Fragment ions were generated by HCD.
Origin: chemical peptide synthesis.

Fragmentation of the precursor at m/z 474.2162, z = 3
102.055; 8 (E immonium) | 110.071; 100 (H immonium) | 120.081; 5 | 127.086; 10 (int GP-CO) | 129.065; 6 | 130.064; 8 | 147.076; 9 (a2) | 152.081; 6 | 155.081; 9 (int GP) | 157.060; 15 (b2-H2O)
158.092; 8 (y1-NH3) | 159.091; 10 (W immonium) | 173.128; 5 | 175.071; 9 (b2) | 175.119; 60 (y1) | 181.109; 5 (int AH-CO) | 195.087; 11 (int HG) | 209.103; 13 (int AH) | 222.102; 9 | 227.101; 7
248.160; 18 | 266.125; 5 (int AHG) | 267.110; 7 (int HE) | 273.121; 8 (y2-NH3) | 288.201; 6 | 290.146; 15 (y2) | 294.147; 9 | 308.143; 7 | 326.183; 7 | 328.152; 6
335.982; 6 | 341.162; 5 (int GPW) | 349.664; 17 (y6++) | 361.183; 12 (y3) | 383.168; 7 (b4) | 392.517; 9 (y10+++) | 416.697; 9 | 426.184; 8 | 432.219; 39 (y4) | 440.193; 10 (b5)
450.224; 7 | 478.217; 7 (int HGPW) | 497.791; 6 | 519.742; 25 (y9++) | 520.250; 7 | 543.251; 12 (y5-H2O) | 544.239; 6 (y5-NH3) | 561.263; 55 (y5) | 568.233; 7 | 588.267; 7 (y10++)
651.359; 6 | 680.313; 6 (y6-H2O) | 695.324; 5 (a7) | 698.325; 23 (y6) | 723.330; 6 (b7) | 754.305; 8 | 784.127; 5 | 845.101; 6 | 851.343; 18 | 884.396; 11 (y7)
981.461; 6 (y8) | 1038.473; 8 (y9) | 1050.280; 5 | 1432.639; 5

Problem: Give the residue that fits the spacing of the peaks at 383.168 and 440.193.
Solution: It works out to 57.025, which fits glycine (G) (residue mass 57.021).

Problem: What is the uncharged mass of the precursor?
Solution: Using (m/z − 1.00728) × 3, the mass is 1419.627 Da.

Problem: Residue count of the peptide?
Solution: Length: 13 residues.

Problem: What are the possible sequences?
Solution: SSAHGPWHEAADR
Estimated probability: 0.99